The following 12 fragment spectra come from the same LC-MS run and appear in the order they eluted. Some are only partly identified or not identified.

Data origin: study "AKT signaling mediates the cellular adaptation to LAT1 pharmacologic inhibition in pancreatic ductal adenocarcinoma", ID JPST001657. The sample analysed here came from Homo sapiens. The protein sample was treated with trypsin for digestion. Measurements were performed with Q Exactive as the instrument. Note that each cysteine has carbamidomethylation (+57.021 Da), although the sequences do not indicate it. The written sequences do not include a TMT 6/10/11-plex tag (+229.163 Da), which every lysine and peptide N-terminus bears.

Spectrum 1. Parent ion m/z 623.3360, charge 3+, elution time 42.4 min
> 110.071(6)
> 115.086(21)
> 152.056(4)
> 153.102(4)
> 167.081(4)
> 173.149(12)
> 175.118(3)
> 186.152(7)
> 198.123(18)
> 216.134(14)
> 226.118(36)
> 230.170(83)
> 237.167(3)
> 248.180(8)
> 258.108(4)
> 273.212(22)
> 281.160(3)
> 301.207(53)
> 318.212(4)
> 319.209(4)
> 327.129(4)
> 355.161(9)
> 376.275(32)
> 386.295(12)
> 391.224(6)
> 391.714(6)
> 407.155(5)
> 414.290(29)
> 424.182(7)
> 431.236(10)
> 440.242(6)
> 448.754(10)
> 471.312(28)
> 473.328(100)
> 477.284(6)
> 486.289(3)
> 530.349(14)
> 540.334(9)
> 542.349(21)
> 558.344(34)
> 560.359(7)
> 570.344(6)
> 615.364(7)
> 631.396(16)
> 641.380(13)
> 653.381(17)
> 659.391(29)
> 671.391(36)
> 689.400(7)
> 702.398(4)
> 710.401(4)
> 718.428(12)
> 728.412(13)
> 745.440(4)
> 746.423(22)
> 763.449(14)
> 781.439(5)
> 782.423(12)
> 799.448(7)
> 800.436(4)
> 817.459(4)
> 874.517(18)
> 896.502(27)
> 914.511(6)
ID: ASAGT(+79.97)PSLSAGVSPK
Reliability: 0.30
Could also be: something else (prob. 0.70)
Peaks accounted for:
> 110.071(6) "?"
> 115.086(21) "?"
> 152.056(4) "?"
> 153.102(4) "?"
> 167.081(4) "?"
> 173.149(12) "?"
> 175.118(3) "?"
> 186.152(7) "?"
> 198.123(18) "?"
> 216.134(14) "?"
> 226.118(36) "?"
> 230.170(83) "tag ion"
> 237.167(3) "y2 2+"
> 248.180(8) "?"
> 258.108(4) "?"
> 273.212(22) "a1"
> 281.160(3) "?"
> 301.207(53) "b1"
> 318.212(4) "?"
> 319.209(4) "?"
> 327.129(4) "?"
> 355.161(9) "?"
> 376.275(32) "y1"
> 386.295(12) "?"
> 391.224(6) "?"
> 391.714(6) "?"
> 407.155(5) "?"
> 414.290(29) "?"
> 424.182(7) "?"
> 431.236(10) "?"
> 440.242(6) "?"
> 448.754(10) "?"
> 471.312(28) "?"
> 473.328(100) "y2"
> 477.284(6) "?"
> 486.289(3) "?"
> 530.349(14) "?"
> 540.334(9) "?"
> 542.349(21) "y3-H2O"
> 558.344(34) "?"
> 560.359(7) "y3"
> 570.344(6) "?"
> 615.364(7) "?"
> 631.396(16) "?"
> 641.380(13) "?"
> 653.381(17) "?"
> 659.391(29) "?"
> 671.391(36) "?"
> 689.400(7) "?"
> 702.398(4) "?"
> 710.401(4) "?"
> 718.428(12) "?"
> 728.412(13) "?"
> 745.440(4) "?"
> 746.423(22) "?"
> 763.449(14) "?"
> 781.439(5) "?"
> 782.423(12) "?"
> 799.448(7) "?"
> 800.436(4) "?"
> 817.459(4) "?"
> 874.517(18) "y7"
> 896.502(27) "b8-H3PO4"
> 914.511(6) "?"

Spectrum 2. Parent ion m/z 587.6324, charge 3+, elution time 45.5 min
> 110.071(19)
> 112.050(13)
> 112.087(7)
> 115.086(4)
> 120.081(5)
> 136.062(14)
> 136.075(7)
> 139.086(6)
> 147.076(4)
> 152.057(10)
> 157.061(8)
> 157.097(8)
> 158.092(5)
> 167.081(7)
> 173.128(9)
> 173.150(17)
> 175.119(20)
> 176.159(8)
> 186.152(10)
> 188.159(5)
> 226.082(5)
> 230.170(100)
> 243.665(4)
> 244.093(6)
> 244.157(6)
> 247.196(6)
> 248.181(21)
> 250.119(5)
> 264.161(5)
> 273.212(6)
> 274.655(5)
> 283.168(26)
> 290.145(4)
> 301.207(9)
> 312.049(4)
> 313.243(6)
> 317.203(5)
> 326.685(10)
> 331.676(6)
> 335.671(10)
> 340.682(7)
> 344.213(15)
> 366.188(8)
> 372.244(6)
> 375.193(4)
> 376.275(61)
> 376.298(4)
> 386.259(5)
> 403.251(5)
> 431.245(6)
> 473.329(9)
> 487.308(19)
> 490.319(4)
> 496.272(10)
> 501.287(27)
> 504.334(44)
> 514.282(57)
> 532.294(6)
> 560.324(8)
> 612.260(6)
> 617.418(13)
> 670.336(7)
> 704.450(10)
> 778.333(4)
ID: NST(+79.97)PSSSSSLQK
Reliability: 0.65
Could also be: NSTPS(+79.97)SSSSLQK (prob. 0.05); NSTPSS(+79.97)SSSLQK (prob. 0.05); NSTPSSS(+79.97)SSLQK (prob. 0.05); something else (prob. 0.20)
Taxon: Homo sapiens
Peaks accounted for under the best match:
> 110.071(19) "?"
> 112.050(13) "?"
> 112.087(7) "?"
> 115.086(4) "?"
> 120.081(5) "?"
> 136.062(14) "?"
> 136.075(7) "?"
> 139.086(6) "?"
> 147.076(4) "?"
> 152.057(10) "?"
> 157.061(8) "?"
> 157.097(8) "?"
> 158.092(5) "?"
> 167.081(7) "?"
> 173.128(9) "?"
> 173.150(17) "?"
> 175.119(20) "?"
> 176.159(8) "?"
> 186.152(10) "?"
> 188.159(5) "?"
> 226.082(5) "?"
> 230.170(100) "tag ion"
> 243.665(4) "?"
> 244.093(6) "?"
> 244.157(6) "y2-NH3 2+"
> 247.196(6) "?"
> 248.181(21) "?"
> 250.119(5) "?"
> 264.161(5) "?"
> 273.212(6) "?"
> 274.655(5) "?"
> 283.168(26) "?"
> 290.145(4) "?"
> 301.207(9) "?"
> 312.049(4) "?"
> 313.243(6) "?"
> 317.203(5) "?"
> 326.685(10) "?"
> 331.676(6) "?"
> 335.671(10) "?"
> 340.682(7) "?"
> 344.213(15) "b1"
> 366.188(8) "?"
> 372.244(6) "?"
> 375.193(4) "?"
> 376.275(61) "y1"
> 376.298(4) "?"
> 386.259(5) "?"
> 403.251(5) "a2"
> 431.245(6) "b2"
> 473.329(9) "?"
> 487.308(19) "y2-NH3"
> 490.319(4) "?"
> 496.272(10) "?"
> 501.287(27) "?"
> 504.334(44) "y2"
> 514.282(57) "b3-H3PO4"
> 532.294(6) "?"
> 560.324(8) "?"
> 612.260(6) "b3"
> 617.418(13) "y3"
> 670.336(7) "?"
> 704.450(10) "y4"
> 778.333(4) "b5-H2O"

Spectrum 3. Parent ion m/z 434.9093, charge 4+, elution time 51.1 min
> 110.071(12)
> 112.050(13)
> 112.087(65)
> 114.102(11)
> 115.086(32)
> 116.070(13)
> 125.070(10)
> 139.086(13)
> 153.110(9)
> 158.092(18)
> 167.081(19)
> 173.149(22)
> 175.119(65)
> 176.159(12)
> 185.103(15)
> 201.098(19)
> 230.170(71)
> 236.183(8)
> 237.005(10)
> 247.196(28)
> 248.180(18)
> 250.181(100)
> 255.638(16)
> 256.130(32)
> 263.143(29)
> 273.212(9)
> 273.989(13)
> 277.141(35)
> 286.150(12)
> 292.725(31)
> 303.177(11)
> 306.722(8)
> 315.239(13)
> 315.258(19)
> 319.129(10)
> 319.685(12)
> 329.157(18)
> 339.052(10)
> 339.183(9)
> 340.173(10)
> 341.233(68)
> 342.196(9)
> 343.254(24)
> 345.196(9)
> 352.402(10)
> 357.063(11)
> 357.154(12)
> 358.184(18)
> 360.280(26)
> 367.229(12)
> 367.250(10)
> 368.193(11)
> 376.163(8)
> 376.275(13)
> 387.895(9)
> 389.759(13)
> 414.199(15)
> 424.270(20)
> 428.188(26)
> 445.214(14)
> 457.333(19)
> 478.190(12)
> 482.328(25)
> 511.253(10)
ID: not identified

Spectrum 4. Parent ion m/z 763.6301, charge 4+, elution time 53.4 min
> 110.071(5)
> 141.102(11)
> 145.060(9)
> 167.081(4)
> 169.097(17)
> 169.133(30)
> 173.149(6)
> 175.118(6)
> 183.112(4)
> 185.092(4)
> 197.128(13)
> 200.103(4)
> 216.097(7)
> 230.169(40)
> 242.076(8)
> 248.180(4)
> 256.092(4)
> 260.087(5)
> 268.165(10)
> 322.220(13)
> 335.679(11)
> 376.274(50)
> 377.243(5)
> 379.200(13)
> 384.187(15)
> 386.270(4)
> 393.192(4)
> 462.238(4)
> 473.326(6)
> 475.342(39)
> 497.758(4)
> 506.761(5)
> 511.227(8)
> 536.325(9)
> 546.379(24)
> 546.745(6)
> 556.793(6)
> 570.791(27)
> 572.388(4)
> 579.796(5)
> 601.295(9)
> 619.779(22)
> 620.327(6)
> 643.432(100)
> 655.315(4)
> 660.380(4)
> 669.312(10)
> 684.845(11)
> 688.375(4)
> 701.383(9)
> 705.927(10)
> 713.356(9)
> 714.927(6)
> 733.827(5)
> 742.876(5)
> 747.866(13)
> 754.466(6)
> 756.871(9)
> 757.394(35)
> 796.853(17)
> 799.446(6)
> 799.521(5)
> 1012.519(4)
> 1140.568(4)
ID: RACAS(+79.97)PSAQVEGSPVAGSDGSQPAVK
Reliability: 0.98
Share of listed intensity explained: 80% | Taxon: Homo sapiens
Peaks accounted for:
> 110.071(5) "?"
> 141.102(11) "PA-CO internal"
> 145.060(9) "GS internal"
> 167.081(4) "PS-H2O internal"
> 169.097(17) "PA internal"
> 169.133(30) "PV-CO internal"
> 173.149(6) "?"
> 175.118(6) "?"
> 183.112(4) "?"
> 185.092(4) "PS internal"
> 197.128(13) "PV internal"
> 200.103(4) "AQ internal"
> 216.097(7) "SQ internal"
> 230.169(40) "tag ion"
> 242.076(8) "GSD-H2O internal"
> 248.180(4) "?"
> 256.092(4) "?"
> 260.087(5) "GSD internal"
> 268.165(10) "PVA internal"
> 322.220(13) "y4 2+"
> 335.679(11) "?"
> 376.274(50) "y1"
> 377.243(5) "?"
> 379.200(13) "b5-H3PO4 2+"
> 384.187(15) "PSAQ internal"
> 386.270(4) "b1"
> 393.192(4) "?"
> 462.238(4) "?"
> 473.326(6) "?"
> 475.342(39) "y2"
> 497.758(4) "?"
> 506.761(5) "b8-H3PO4 2+"
> 511.227(8) "b7-H2O 2+"
> 536.325(9) "?"
> 546.379(24) "y3"
> 546.745(6) "b8-H2O 2+"
> 556.793(6) "?"
> 570.791(27) "b9-H3PO4 2+"
> 572.388(4) "?"
> 579.796(5) "?"
> 601.295(9) "?"
> 619.779(22) "b9 2+"
> 620.327(6) "b10-H3PO4 2+"
> 643.432(100) "y4"
> 655.315(4) "?"
> 660.380(4) "a4"
> 669.312(10) "b10 2+"
> 684.845(11) "b11-H3PO4 2+"
> 688.375(4) "b4"
> 701.383(9) "?"
> 705.927(10) "?"
> 713.356(9) "b12-H3PO4 2+"
> 714.927(6) "?"
> 733.827(5) "b11 2+"
> 742.876(5) "?"
> 747.866(13) "?"
> 754.466(6) "y5-NH3"
> 756.871(9) "b13-H3PO4 2+"
> 757.394(35) "b5-H3PO4"
> 796.853(17) "b13-H2O 2+"
> 799.446(6) "?"
> 799.521(5) "?"
> 1012.519(4) "b8-H3PO4"
> 1140.568(4) "b9-H3PO4"

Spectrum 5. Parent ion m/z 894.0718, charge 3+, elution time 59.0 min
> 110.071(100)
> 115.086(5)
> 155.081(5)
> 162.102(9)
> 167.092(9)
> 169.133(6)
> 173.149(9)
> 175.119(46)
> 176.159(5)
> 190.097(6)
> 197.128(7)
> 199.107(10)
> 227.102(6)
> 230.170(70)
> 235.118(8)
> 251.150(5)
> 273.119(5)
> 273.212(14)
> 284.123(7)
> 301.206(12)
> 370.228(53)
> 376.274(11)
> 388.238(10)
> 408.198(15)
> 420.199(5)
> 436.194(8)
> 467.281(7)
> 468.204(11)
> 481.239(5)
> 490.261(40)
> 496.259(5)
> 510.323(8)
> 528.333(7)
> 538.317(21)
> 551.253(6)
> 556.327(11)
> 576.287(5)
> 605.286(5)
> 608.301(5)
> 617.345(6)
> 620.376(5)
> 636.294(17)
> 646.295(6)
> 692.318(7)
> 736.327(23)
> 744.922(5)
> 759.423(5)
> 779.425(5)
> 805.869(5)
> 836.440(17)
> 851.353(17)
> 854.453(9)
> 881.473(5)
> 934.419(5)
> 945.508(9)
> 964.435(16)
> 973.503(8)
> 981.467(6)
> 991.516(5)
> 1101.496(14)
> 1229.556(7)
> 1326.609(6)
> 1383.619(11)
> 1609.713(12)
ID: unknown

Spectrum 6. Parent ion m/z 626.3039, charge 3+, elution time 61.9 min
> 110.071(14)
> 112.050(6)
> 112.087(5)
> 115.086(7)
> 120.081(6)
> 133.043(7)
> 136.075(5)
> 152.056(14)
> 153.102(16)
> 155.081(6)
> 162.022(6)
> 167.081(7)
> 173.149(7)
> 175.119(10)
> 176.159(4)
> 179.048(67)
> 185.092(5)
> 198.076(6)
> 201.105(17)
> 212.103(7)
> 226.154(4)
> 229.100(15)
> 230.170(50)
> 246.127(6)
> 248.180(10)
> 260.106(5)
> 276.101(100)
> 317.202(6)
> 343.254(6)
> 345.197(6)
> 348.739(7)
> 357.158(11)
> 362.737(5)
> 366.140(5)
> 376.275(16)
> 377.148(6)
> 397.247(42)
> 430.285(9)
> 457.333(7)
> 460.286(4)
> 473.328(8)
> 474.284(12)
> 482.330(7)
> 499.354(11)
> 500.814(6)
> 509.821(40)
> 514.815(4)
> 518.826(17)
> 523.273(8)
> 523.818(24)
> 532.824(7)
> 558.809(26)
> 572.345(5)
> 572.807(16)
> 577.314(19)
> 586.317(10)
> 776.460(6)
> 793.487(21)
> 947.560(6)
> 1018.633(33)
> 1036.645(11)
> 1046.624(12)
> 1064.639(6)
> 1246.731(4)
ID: unassigned

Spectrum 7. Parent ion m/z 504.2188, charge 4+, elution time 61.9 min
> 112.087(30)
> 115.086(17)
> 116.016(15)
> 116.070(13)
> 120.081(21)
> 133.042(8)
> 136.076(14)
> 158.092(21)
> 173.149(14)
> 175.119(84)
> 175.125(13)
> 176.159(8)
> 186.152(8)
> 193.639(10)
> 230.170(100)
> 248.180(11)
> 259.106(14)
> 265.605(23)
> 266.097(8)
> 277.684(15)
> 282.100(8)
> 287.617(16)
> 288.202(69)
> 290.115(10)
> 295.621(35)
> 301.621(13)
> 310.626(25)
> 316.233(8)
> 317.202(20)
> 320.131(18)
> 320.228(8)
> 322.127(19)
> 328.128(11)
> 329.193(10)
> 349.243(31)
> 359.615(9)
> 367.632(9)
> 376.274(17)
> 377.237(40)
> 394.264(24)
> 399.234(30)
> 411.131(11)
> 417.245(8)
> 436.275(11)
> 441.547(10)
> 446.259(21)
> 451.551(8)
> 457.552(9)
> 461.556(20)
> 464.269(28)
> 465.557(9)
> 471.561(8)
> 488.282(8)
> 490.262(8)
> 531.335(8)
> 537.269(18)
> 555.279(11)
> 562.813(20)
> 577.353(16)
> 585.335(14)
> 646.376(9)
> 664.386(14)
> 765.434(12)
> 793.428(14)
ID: no reliable match

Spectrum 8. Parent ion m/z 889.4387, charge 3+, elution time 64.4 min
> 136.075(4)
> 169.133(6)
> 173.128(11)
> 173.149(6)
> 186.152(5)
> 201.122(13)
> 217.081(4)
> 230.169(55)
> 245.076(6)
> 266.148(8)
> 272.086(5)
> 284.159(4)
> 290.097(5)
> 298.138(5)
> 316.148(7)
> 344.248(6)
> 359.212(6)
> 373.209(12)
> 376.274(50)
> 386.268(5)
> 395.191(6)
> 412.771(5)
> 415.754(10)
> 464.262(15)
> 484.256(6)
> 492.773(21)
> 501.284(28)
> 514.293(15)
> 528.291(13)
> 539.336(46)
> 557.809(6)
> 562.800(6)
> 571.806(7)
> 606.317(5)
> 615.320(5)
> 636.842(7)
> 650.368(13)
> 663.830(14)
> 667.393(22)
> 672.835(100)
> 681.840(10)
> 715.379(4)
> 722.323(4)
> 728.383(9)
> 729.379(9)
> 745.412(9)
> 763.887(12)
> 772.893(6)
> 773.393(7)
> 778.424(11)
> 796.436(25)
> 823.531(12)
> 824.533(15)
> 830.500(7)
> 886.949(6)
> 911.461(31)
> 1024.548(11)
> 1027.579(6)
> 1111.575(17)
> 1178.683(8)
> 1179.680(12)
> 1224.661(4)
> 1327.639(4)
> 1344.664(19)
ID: RTGSNIS(+79.97)GASSDISLDEQYK
Reliability: 0.99
Share of listed intensity explained: 71% | Taxon: Homo sapiens
Peaks accounted for:
> 136.075(4) "imm Y"
> 169.133(6) "?"
> 173.128(11) "IS-CO internal"
> 173.149(6) "?"
> 186.152(5) "?"
> 201.122(13) "IS internal"
> 217.081(4) "DE-CO internal"
> 230.169(55) "tag ion"
> 245.076(6) "DE internal"
> 266.148(8) "?"
> 272.086(5) "SSD-H2O internal"
> 284.159(4) "?"
> 290.097(5) "SSD internal"
> 298.138(5) "SDI-H2O internal"
> 316.148(7) "SDI internal"
> 344.248(6) "?"
> 359.212(6) "?"
> 373.209(12) "b5 2+"
> 376.274(50) "y1"
> 386.268(5) "b1"
> 395.191(6) "?"
> 412.771(5) "?"
> 415.754(10) "?"
> 464.262(15) "b7-H3PO4 2+"
> 484.256(6) "?"
> 492.773(21) "b8-H3PO4 2+"
> 501.284(28) "?"
> 514.293(15) "?"
> 528.291(13) "b9-H3PO4 2+"
> 539.336(46) "y2"
> 557.809(6) "?"
> 562.800(6) "?"
> 571.806(7) "b10-H3PO4 2+"
> 606.317(5) "?"
> 615.320(5) "b11-H3PO4 2+"
> 636.842(7) "?"
> 650.368(13) "y3-NH3"
> 663.830(14) "?"
> 667.393(22) "y3"
> 672.835(100) "b12-H3PO4 2+"
> 681.840(10) "?"
> 715.379(4) "?"
> 722.323(4) "?"
> 728.383(9) "b5-NH3"
> 729.379(9) "b13-H3PO4 2+"
> 745.412(9) "b5"
> 763.887(12) "?"
> 772.893(6) "b14-H3PO4 2+"
> 773.393(7) "b14-H3PO4 2+ isotope"
> 778.424(11) "y4-H2O"
> 796.436(25) "y4"
> 823.531(12) "?"
> 824.533(15) "?"
> 830.500(7) "?"
> 886.949(6) "b16-H3PO4 2+"
> 911.461(31) "y5"
> 1024.548(11) "y6"
> 1027.579(6) "?"
> 1111.575(17) "y7"
> 1178.683(8) "?"
> 1179.680(12) "?"
> 1224.661(4) "y8"
> 1327.639(4) "?"
> 1344.664(19) "b12-H3PO4"

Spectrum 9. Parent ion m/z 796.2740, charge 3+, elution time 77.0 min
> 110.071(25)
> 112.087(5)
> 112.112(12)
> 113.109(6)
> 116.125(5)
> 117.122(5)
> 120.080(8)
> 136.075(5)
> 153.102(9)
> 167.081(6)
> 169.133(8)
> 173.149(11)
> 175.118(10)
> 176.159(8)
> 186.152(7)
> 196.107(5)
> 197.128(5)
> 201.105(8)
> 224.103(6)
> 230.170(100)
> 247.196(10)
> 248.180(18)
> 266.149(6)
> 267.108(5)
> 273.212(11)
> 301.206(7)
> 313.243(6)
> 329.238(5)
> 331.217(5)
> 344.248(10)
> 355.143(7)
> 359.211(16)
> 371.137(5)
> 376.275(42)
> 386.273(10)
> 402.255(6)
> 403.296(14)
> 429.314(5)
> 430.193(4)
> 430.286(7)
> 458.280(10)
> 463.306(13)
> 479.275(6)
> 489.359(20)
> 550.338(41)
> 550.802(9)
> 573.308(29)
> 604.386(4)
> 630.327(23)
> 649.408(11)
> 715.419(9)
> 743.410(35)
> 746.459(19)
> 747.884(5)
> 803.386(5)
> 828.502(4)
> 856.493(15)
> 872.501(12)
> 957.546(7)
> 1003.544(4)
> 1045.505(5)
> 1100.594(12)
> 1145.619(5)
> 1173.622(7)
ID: unidentified

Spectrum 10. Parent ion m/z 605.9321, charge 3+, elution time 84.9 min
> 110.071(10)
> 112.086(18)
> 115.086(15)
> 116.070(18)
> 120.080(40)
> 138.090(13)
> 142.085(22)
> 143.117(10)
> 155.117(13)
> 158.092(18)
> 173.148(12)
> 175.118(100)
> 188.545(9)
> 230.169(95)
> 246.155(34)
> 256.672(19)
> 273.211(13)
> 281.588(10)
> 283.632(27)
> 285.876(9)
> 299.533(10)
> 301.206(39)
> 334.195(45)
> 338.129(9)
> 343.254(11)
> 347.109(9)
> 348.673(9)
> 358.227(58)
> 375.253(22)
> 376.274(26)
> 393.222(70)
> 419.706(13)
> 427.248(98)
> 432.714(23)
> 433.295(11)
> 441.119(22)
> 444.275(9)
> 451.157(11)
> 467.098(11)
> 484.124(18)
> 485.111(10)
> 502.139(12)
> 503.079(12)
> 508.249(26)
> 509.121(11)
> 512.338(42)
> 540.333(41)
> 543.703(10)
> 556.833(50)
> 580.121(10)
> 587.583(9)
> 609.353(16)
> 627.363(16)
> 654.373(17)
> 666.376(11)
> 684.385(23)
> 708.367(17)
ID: no peptide assigned

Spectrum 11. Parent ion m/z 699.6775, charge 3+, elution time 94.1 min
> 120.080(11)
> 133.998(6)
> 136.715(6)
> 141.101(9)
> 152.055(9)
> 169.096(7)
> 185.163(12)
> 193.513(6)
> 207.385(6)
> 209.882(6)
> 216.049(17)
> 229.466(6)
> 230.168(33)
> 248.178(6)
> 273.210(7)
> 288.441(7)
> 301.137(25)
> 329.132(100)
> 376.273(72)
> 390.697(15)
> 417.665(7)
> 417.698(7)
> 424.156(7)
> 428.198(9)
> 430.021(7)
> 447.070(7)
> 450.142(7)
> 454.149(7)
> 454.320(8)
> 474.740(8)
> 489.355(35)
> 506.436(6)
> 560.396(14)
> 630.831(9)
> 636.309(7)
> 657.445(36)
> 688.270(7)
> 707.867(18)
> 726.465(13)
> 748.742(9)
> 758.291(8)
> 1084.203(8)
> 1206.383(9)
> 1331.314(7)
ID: not identified

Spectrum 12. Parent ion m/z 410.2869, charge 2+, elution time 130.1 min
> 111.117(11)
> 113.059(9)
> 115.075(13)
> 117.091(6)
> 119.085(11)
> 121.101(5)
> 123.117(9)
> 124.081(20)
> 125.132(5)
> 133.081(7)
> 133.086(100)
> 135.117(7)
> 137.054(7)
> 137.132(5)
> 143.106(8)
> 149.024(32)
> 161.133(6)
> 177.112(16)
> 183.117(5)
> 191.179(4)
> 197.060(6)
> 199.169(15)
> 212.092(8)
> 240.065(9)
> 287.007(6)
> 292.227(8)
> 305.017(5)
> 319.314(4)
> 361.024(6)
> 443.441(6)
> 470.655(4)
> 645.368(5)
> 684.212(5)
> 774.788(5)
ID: no reliable match